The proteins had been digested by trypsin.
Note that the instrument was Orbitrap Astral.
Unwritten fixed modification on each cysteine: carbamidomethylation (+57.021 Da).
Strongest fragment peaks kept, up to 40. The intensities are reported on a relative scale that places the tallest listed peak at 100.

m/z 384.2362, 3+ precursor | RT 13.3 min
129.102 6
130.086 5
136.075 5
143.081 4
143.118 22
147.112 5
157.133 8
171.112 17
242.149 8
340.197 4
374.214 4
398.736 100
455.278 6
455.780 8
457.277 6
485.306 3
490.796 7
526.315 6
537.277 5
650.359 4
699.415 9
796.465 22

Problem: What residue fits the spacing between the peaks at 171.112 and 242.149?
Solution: The difference is 71.037, which corresponds to alanine (A), residue mass 71.037.

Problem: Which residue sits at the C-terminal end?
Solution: Lysine (K)

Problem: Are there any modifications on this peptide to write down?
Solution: No modifications to list.

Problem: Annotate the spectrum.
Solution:
398.74 → y9^2
796.47 → y9
143.12 → a2
171.11 → b2
699.42 → y8
242.15 → b3
490.80 → y11^2
455.28 → y10^2
457.28 → y5
526.32 → y12^2
129.10 → y1-H2O
130.09 → y1-NH3
147.11 → y1
340.20 → PGGK internal
143.08 → AA internal

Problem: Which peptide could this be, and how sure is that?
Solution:
* VAALPGGKPAAAK - very high, 99%